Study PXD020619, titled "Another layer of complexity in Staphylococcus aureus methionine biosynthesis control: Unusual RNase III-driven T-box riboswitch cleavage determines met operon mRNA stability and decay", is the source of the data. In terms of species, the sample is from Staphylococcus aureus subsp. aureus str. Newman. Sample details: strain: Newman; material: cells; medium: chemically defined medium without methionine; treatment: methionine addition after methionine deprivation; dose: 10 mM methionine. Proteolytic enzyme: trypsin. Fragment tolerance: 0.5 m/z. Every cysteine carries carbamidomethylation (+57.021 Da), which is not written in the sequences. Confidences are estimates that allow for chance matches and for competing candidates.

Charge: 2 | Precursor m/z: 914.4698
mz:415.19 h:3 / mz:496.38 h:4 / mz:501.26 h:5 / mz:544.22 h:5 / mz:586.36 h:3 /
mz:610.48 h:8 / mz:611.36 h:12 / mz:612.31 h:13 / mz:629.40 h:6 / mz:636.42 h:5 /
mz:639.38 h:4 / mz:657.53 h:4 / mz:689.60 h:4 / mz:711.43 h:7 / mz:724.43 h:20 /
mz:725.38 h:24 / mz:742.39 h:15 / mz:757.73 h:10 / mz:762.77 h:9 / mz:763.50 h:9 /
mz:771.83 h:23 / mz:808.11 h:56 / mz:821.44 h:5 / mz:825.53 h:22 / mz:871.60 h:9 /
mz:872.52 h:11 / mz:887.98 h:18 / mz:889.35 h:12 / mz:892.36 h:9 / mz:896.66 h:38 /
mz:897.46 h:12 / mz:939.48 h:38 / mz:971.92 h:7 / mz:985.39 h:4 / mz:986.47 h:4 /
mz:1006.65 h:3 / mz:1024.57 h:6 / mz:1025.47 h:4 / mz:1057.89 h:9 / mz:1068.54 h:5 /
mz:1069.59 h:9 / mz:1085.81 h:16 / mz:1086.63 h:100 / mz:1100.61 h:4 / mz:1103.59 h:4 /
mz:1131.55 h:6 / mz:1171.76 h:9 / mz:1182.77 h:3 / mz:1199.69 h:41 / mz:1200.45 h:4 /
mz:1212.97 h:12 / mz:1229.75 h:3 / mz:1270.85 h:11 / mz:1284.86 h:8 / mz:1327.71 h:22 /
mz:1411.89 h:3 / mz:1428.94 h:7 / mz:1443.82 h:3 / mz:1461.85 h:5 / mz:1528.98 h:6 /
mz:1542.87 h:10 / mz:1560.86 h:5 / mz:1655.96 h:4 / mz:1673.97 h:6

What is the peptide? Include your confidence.
DAVNTGAIFNNTNEVLK[Label:13C(6)15N(2)]
Estimated probability: 0.99

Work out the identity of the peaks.
- y4+, 496.38
- b5+, 501.26
- y5+, 610.48
- b7-H2O+, 611.36
- b7-NH3+, 612.31
- b7+, 629.40
- y6+, 711.43
- b8-H2O+, 724.43
- b8-NH3+, 725.38
- b8+, 742.39
- y14++, 771.83
- y15++, 821.44
- y7+, 825.53
- b9-H2O+, 871.60
- b9-NH3+, 872.52
- b9+, 889.35
- y8+, 939.48
- y9-H2O+, 1068.54
- y9-NH3+, 1069.59
- y9+, 1086.63
- b11-NH3+, 1100.61
- y10-NH3+, 1182.77
- y10+, 1199.69
- y11+, 1270.85
- y12+, 1327.71
- y13-NH3+, 1411.89
- y13+, 1428.94
- b14-H2O+, 1443.82
- y14+, 1542.87
- b15+, 1560.86
- b16-H2O+, 1655.96
- b16+, 1673.97

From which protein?
DNA-directed RNA polymerase subunit beta' (rpoC, P0C1T4), residues 508 to 524 (shared; other genes: 1).